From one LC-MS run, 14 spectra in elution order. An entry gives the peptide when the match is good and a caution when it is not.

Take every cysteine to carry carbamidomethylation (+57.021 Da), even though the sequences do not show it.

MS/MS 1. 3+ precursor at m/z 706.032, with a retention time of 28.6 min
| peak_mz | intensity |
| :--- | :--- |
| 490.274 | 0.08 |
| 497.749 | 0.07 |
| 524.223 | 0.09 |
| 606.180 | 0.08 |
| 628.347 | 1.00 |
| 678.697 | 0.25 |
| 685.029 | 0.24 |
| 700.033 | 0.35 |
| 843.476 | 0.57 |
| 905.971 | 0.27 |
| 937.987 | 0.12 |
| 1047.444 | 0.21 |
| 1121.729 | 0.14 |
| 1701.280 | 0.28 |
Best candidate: EIEM(+15.99)QREDLLSKPENIR
Chance of being right: 0.60
Alternative assignments: something else (prob. 0.40)
Ions assigned: 628.347 y5, 843.476 y7, 700.033 prec-18^3+, 1047.444 b8, 524.223 b8^2+

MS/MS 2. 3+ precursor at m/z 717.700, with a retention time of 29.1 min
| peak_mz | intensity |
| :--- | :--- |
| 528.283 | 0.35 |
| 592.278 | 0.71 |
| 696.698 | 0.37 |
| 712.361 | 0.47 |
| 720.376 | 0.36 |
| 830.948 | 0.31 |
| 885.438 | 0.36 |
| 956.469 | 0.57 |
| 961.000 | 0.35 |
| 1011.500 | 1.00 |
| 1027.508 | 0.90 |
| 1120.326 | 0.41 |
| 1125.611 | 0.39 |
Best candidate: KDELNEVGAAIYQKPM(+15.99)SNK
Chance of being right: 0.90
Alternative assignments: none
Monoisotopic mass: 2150.0678 Da | Explained intensity: 65% | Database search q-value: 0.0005
Ions assigned: 1011.500 y8, 1027.508 b10, 592.278 y5, 956.469 b9, 720.376 y6, 885.438 b8, 528.283 y5-64

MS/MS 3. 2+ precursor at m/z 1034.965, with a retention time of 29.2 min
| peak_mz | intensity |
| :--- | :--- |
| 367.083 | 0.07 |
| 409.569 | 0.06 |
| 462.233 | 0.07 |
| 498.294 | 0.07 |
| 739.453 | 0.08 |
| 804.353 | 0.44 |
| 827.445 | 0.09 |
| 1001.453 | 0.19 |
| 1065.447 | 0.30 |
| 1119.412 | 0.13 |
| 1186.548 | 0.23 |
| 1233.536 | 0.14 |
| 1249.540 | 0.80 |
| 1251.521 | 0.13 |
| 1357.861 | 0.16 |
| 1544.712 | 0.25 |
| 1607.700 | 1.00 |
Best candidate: SFINPSSSPSPSETENM(+15.99)NK
Chance of being right: 0.60
Alternative assignments: something else (prob. 0.40)
Ions assigned: 1607.700 y15, 1249.540 y11, 804.353 y15^2+, 1065.447 y9, 1001.453 y9-64, 462.233 b4

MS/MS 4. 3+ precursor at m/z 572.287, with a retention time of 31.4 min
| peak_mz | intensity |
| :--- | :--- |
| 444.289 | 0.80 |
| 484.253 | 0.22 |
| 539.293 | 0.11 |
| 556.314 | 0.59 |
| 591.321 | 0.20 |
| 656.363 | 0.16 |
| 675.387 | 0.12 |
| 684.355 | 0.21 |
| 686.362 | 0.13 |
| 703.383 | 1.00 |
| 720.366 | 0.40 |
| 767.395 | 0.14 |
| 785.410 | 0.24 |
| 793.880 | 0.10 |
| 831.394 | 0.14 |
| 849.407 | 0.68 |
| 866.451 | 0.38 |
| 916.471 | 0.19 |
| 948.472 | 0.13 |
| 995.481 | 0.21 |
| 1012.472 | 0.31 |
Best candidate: KGLQEFYEEM(+15.99)PISK
Chance of being right: 0.99
Alternative assignments: none
Monoisotopic mass: 1713.8284 Da | Explained intensity: 88% | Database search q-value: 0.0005
Ions assigned: 703.383 b6, 444.289 y4, 849.407 y7, 556.314 b5, 720.366 y6, 866.451 b7, 1012.472 y8, 785.410 y7-64, 995.481 b8, 591.321 y5, 656.363 y6-64, 831.394 y7-18, 948.472 y8-64, 686.362 b6-17, 675.387 a6, 539.293 b5-17, 793.880 y13^2+

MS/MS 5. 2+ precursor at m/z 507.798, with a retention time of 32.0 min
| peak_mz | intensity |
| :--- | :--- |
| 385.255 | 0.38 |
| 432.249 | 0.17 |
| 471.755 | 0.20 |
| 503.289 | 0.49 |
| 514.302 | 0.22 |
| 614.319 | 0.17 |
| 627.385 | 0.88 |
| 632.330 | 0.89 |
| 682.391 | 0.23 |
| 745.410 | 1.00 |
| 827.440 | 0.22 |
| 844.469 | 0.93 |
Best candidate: GIVIEAGLDK
Chance of being right: 0.99
Alternative assignments: none
Monoisotopic mass: 1013.5757 Da | Explained intensity: 67% | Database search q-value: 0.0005
Ions assigned: 745.410 y7, 844.469 y8, 632.330 y6, 503.289 y5, 827.440 y8-17, 432.249 y4, 614.319 y6-18

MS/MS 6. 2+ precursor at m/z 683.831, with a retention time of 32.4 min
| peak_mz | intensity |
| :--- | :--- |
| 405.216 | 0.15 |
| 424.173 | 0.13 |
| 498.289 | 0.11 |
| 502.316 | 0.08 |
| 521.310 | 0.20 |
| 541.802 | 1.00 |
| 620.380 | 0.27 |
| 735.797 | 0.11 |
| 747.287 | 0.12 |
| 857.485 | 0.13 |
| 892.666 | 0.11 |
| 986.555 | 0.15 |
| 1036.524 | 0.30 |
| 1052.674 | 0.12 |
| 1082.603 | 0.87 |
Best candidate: SDQDDSVVVQFK
Chance of being right: 0.90
Alternative assignments: none
Monoisotopic mass: 1365.6412 Da | Explained intensity: 27% | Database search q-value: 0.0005
Ions assigned: 1036.524 y9, 620.380 y5, 521.310 y4, 405.216 y3-17, 747.287 b7

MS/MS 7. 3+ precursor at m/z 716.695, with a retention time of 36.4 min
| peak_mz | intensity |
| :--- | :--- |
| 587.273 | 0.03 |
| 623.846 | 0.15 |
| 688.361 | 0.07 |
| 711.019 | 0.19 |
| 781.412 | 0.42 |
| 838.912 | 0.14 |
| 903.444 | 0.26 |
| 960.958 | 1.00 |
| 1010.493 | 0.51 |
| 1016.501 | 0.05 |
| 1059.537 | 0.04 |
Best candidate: KVDEDWEGISSSLEEIRR
Chance of being right: 0.90
Alternative assignments: none
Monoisotopic mass: 2147.0495 Da | Explained intensity: 92% | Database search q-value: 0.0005
Ions assigned: 960.958 y16^2+, 1010.493 y17^2+, 781.412 y13^2+, 903.444 y15^2+, 711.019 prec-17^3+, 623.846 y11^2+, 688.361 y12^2+, 587.273 b5

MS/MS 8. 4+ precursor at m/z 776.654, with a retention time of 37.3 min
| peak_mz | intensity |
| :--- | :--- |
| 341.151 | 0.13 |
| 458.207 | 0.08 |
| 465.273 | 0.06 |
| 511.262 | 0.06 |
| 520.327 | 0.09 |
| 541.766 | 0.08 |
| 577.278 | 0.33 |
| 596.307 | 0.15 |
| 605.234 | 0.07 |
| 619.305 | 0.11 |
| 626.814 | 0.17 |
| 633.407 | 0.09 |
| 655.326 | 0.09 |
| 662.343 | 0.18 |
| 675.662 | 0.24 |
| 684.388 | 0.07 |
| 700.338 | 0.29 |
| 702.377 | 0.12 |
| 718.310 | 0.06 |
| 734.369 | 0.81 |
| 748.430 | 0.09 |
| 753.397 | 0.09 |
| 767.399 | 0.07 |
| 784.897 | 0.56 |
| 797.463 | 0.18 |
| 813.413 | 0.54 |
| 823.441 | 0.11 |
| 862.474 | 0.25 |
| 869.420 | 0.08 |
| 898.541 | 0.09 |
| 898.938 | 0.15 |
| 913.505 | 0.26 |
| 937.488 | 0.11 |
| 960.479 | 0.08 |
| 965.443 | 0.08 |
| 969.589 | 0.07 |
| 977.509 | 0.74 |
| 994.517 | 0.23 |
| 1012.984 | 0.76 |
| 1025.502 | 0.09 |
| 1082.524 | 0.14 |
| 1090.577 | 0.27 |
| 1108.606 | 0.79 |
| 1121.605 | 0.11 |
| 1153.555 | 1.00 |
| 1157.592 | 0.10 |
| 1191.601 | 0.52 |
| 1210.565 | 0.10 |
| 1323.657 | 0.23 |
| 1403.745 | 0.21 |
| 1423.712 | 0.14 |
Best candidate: VRGEEEIPDGAVAVLTPDM(+15.99)PDVLSHVSVR
Chance of being right: 0.90
Alternative assignments: none
Monoisotopic mass: 3102.5656 Da | Explained intensity: 52% | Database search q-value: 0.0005
Ions assigned: 1153.555 b11, 734.369 y13^2+, 1108.606 y10, 784.897 y14^2+, 813.413 b7, 577.278 b11^2+, 700.338 b6, 994.517 y9-17, 1323.657 b13, 1403.745 y13-64, 662.343 b13^2+, 797.463 y7, 626.814 b12^2+, 1082.524 b10, 702.377 y13-64^2+, 1025.502 b9, 541.766 b10^2+, 684.388 y6

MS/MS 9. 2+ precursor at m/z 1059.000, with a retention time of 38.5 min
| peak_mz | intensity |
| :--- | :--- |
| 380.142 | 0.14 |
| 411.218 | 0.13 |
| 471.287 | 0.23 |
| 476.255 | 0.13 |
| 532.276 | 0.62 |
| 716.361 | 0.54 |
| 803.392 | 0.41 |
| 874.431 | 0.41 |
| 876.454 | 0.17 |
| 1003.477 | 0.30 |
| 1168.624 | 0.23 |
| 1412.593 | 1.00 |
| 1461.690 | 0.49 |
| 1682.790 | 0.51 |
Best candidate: VLSEYLDM(+15.99)FEASPSPNSSK
Chance of being right: 0.90
Alternative assignments: none
Monoisotopic mass: 2115.9671 Da | Explained intensity: 80% | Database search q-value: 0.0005
Ions assigned: 1412.593 y13, 532.276 y5, 716.361 y7, 1682.790 b15, 1461.690 y14-64, 874.431 y9, 803.392 y8, 1003.477 y10

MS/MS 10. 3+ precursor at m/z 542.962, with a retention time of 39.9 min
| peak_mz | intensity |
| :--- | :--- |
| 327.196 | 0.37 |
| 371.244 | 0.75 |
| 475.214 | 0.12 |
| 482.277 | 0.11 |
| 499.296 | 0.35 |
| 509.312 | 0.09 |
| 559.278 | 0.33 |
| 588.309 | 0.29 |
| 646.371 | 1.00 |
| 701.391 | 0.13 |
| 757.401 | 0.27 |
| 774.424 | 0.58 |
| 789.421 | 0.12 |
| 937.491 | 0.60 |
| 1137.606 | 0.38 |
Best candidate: NVIYSIYQFQPVR
Chance of being right: 0.99
Alternative assignments: none
Monoisotopic mass: 1625.8566 Da | Explained intensity: 86% | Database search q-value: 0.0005
Ions assigned: 646.371 y5, 371.244 y3, 937.491 y7, 774.424 y6, 1137.606 y9, 327.196 b3, 499.296 y4, 559.278 b5-18, 757.401 y6-17, 482.277 y4-17

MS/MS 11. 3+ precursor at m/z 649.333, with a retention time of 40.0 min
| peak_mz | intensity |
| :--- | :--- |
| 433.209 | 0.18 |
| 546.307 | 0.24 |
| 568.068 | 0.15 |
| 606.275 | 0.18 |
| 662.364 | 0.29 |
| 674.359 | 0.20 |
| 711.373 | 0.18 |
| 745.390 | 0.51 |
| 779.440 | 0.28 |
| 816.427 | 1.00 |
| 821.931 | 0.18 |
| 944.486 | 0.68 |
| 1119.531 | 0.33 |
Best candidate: TELTTDDLLQAAQIEER
Chance of being right: 0.90
Alternative assignments: none
Monoisotopic mass: 1944.9640 Da | Explained intensity: 58% | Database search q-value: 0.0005
Ions assigned: 816.427 y7, 944.486 y8, 745.390 y6, 674.359 y5, 433.209 y3

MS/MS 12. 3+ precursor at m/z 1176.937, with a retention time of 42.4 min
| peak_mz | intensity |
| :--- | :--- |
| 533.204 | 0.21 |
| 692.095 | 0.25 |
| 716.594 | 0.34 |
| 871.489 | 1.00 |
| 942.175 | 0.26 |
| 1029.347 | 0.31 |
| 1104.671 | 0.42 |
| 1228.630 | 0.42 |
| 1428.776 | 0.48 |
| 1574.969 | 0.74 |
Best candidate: ELVDDLAM(+15.99)QAVANPQVQYVSIEDIPEEIKQK
Chance of being right: 0.60
Alternative assignments: something else (prob. 0.40)
Ions assigned: 871.489 y7, 1428.776 y12, 1228.630 y10

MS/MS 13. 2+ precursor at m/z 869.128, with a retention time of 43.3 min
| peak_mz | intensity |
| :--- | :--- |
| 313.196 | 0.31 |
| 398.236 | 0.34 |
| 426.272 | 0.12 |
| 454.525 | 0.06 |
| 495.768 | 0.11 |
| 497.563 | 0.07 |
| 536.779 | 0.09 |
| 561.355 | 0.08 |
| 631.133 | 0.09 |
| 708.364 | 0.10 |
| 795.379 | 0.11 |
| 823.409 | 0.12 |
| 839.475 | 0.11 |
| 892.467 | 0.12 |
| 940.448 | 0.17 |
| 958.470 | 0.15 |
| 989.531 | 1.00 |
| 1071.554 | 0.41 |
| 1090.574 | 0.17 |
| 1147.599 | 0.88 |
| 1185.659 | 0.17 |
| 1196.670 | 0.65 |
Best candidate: no confident match
A peptide near this m/z would explain some peaks: TQHLDLSYLLSSVGTPSLSSTEIR, 3+, precursor 868.79. Ions: 708.364 b6, 989.531 y9, 1071.554 b9, 1090.574 y10, 1147.599 y11

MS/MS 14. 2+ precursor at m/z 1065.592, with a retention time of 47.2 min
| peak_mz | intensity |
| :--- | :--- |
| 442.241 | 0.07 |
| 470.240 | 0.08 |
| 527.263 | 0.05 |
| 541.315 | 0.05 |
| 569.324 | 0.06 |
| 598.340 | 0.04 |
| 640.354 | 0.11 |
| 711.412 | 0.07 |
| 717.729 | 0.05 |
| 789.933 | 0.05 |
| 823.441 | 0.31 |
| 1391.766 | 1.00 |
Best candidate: VPSWVGIPTSVALPFGVFEK
Chance of being right: 0.60
Alternative assignments: something else (prob. 0.40)
Ions assigned: 1391.766 y13, 823.441 y7, 470.240 b4, 527.263 internal PSWVG

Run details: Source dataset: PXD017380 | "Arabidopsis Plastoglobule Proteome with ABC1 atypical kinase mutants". Taxonomy: Arabidopsis thaliana. Sample conditions: strain: Col-0; time: 2.5 weeks growth; medium: soil, 16 hour photoperiod. Digestion enzyme: trypsin. Recorded on Q Exactive.